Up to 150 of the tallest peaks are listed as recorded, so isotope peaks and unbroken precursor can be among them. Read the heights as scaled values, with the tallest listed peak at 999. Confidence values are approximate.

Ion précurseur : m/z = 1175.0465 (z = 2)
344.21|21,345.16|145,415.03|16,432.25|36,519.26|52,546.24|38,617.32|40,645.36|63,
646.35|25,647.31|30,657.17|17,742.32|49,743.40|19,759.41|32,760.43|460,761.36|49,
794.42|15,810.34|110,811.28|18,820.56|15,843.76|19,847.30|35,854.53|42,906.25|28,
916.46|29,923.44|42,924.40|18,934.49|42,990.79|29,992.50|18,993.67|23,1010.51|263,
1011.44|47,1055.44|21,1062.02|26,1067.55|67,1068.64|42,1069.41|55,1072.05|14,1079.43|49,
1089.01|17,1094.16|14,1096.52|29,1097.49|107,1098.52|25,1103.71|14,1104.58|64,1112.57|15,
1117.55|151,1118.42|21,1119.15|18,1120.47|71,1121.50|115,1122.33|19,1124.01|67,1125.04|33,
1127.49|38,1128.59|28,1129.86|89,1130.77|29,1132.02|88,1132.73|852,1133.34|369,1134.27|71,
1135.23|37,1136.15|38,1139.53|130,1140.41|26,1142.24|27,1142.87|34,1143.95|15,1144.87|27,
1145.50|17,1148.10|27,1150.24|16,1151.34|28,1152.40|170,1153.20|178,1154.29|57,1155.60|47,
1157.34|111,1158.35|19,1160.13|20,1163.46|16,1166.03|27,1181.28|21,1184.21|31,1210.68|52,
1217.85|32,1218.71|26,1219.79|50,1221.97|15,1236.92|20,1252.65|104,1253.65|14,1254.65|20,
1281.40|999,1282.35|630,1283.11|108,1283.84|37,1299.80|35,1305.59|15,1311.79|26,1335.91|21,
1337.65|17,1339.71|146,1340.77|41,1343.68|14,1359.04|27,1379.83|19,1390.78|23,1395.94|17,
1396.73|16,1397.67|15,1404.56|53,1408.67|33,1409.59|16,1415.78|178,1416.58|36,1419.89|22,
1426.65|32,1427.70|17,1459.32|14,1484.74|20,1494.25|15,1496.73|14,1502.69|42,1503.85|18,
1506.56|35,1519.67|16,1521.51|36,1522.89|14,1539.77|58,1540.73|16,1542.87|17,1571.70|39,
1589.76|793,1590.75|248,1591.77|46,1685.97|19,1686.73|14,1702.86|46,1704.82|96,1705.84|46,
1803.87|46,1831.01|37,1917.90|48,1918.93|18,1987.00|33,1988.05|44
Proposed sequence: (tmt)-N(deam)SNVDSSYLESLYQSC(cam)PR
Estimated probability: 0.95
Also possible: (tmt)-NSN(deam)VDSSYLESLYQSC(cam)PR (0.05)
These differ only in where the modification sits.
PTMs: a TMT 6/10/11-plex tag on the N-terminus, deamidation on N1 and carbamidomethylation on C16
Molecular formula: C96[13C]4H154N25[15N]O37S
Theoretical neutral mass: 2348.0793 Da
Error: -0.4 ppm
Order not fixed by the main ion series: S2-N3, S15-R18
Peak labels for the leading candidate: b1 = 345.16 | y4 = 519.26 | b3 = 546.24 | a4 = 617.32 | b4 = 645.36 | b4 13C = 646.35 | y5 = 647.31 | b5-H2O = 742.32 | b5 = 760.43 | b5 13C = 761.36 | y6 = 810.34 | y6 13C = 811.28 | b7-H2O = 916.46 | y7 = 923.44 | y7 13C = 924.40 | b7 = 934.49 | y8 = 1010.51 | y8 13C = 1011.44 | b8-H2O = 1079.43 | b8 = 1097.49 | b8 13C = 1098.52 | y9-H2O = 1121.50 | y9-H2O 13C = 1122.33 | y9 = 1139.53 | y9 13C = 1140.41 | prec-H2O^2 = 1166.03 | b9 = 1210.68 | y10 = 1252.65 | y10 13C = 1253.65 | b10 = 1339.71 | b10 13C = 1340.77 | b11-H2O = 1408.67 | y11 = 1415.78 | y11 13C = 1416.58 | b11 = 1426.65 | b11 13C = 1427.70 | y12 = 1502.69 | y12 13C = 1503.85 | b12 = 1539.77 | b12 13C = 1540.73 | y13-H2O = 1571.70 | y13 = 1589.76 | y13 13C = 1590.75 | b13 = 1702.86 | y14 = 1704.82 | y14 13C = 1705.84 | y15 = 1803.87 | b14 = 1831.01 | y17-H2O = 1987.00 | y17-H2O 13C = 1988.05

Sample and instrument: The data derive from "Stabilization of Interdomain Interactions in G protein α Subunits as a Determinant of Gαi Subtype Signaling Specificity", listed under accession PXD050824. Sample origin: Homo sapiens. Proximity-labeling proteomics compared the interaction partners of the closely related G protein subunits Gαi1 and Gαi2 to explain why Gαi1 engages targets such as PDZ-RhoGEF more strongly. Labeled proteins were digested on bead, multiplexed with TMT 11-plex and fractionated, so each run mixes all conditions. Digestion enzyme: trypsin. The spectra come from Orbitrap Fusion, and fragmentation was by CID. Fragments were measured at unit resolution, so match them within 0.5 m/z.